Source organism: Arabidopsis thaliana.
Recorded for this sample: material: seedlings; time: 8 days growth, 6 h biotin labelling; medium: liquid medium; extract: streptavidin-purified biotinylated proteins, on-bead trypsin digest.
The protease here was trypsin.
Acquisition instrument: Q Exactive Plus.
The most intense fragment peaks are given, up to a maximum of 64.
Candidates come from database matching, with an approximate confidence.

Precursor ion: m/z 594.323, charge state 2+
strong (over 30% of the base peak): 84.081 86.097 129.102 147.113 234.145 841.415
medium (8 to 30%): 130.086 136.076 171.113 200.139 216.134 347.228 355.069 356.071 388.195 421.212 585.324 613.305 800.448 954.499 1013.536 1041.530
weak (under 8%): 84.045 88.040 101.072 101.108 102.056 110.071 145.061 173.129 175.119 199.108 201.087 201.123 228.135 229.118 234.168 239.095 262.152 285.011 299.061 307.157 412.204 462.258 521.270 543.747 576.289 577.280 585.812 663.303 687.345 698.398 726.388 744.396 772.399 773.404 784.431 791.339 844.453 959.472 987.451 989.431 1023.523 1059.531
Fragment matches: 147.113 y1, 234.145 y2, 347.228 y3, 462.258 y4, 800.448 y7, 145.061 b2, 388.195 b4, 613.305 b6, 307.157 b6^2, 726.388 b7, 841.415 b8, 421.212 b8^2, 954.499 b9, 1041.530 b10, 521.270 b10^2, 129.102 y1-H2O, 130.086 y1-NH3, 216.134 y2-H2O, 412.204 b8-H2O^2, 1023.523 b10-H2O, 698.398 a7, 1013.536 a10, 585.812 prec-NH3^2, 173.129 int LS-CO, 201.123 int LS, 229.118 int LD, 84.045 Imm-Q-NH3, 84.081 Imm-K-NH3, 86.097 Imm-L/I, 88.040 Imm-D, 101.072 Imm-Q, 101.108 Imm-K
Rank 1: SGSRPQLDLSK, high, 99%
Modified residues: none
Chemical formula: C49H86N16O18
Calculated monoisotopic mass: 1186.6306 Da
Explained intensity: 75%
Backbone bonds with an ion: 7 of 10
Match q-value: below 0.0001